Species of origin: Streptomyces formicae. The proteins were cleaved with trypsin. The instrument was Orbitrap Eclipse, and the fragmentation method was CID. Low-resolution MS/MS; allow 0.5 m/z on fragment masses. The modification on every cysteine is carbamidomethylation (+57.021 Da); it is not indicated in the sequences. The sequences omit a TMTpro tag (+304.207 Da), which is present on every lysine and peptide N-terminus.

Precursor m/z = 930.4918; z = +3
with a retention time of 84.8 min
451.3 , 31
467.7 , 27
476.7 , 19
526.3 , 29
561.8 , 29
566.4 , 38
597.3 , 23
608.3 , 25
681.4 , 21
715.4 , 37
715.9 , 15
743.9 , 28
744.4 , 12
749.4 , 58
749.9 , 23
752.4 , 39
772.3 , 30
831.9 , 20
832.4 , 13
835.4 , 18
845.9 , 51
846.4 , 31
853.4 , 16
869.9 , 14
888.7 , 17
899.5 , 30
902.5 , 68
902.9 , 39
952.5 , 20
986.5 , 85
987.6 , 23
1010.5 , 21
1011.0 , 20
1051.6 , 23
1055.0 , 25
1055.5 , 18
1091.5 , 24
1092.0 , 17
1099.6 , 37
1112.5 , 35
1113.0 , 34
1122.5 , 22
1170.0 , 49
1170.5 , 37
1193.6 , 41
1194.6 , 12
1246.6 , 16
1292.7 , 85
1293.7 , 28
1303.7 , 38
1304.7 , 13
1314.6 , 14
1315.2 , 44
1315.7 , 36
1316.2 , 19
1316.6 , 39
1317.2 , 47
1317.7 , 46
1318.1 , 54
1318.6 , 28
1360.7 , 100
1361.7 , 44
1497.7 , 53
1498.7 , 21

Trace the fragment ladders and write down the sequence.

The precursor sits at m/z 930.4918 with charge 3+, so the neutral mass is 2788.454 Da.

y series, read from the C-terminus, beginning at water plus a proton (19.018):
y1 451.3: +432.3 = K(+304.21)
y2 566.4: +115.1 = D
y3 681.4: +115.0 = D
y5 899.5: +218.1 = a gap that may be A + F, or A + M(+15.99), or M + S (this step gives no order)
y6 986.5: +87.0 = S
y7 1099.6: +113.1 = L/I
y8 1246.6: +147.0 = F
y9 1303.7: +57.1 = G
y10 1360.7: +57.0 = G
y11 1497.7: +137.0 = H
Remaining mass between the last y ion and MH+: 1291.8 = residues not identified by this step

b series, reading in from the N-terminus, initial value a proton (1.007):
b 608.3: +607.3 = a gap that may be F + R, or M(+15.99) + R, after taking off the terminal +304.21 (this step gives no order)
b 853.4: +245.1 = a gap that may be M + N (this step gives no order)
b 952.5: +99.1 = V
b 1051.6: +99.1 = V
b 1122.5: +70.9 = A
b 1193.6: +71.1 = A
b 1292.7: +99.1 = V

So far the sequence reads [gap 607.3][gap 245.1]VVAAVHGGFLS[gap 218.1]DDK, with masses in place of the unread parts. Mass does not tell L from I, so L stands for either.

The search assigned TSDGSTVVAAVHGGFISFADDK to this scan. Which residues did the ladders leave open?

- [TMTpro]-TSD: calculated 607.314, observed 607.3
- GST: calculated 245.101, observed 245.1
- FA: calculated 218.106, observed 218.1
Peptide mass: 2788.453 Da (calculated).

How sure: secure, 99%
Assignments:
451.3: y1
561.8: b9(2+)
566.4: y2
597.3: b10(2+)
608.3: b3
681.4: y3
715.4: b12(2+)
743.9: b13(2+)
749.4: y11(2+)
752.4: y4 or b5
772.3: b14(2+)
835.4: b6-H2O
845.9: b15(2+)
853.4: b6
869.9: y14(2+)
899.5: y5
902.5: b16(2+)
952.5: b7
986.5: y6
987.6: y6 iso1
1010.5: b18-H2O(2+) or y17-H2O(2+)
1051.6: b8
1055.0: b19(2+)
1091.5: y19(2+)
1099.6: y7
1112.5: b20(2+)
1122.5: b9
1170.0: b21(2+)
1193.6: b10
1194.6: b10 iso1
1246.6: y8
1292.7: b11
1293.7: b11 iso1
1303.7: y9
1304.7: y9 iso1
1360.7: y10
1361.7: y10 iso1
1497.7: y11
1498.7: y11 iso1